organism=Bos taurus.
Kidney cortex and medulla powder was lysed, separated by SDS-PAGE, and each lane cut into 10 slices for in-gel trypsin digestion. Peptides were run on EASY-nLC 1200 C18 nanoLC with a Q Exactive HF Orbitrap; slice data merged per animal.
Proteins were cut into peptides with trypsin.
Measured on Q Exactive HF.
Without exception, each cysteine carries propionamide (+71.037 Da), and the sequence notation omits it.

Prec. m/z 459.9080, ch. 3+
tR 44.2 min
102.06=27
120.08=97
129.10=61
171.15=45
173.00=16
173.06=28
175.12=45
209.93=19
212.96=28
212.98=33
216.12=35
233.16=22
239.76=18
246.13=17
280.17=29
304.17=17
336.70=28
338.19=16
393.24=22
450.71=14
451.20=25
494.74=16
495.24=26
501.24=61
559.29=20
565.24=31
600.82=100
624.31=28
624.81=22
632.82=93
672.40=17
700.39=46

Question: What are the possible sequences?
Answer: LFRPWLNM(ox)ER
ID confidence: 99%

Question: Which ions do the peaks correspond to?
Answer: 102.06 is imm(E), 120.08 is imm(F), 175.12 is y1, 233.16 is a2, 451.20 is y3, 501.24 is y4-CH4SO, 559.29 is y8++, 565.24 is y4, 600.82 is y9-CH4SO++, 624.31 is y9-NH3++, 632.82 is y9++, 672.40 is a5, 700.39 is b5

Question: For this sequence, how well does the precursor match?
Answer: The computed m/z is 459.9081; the error is therefore -0.1 ppm.

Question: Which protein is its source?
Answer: Branched-chain-amino-acid aminotransferase, mitochondrial (BCAT2, Q5EA40), residues 118 to 127.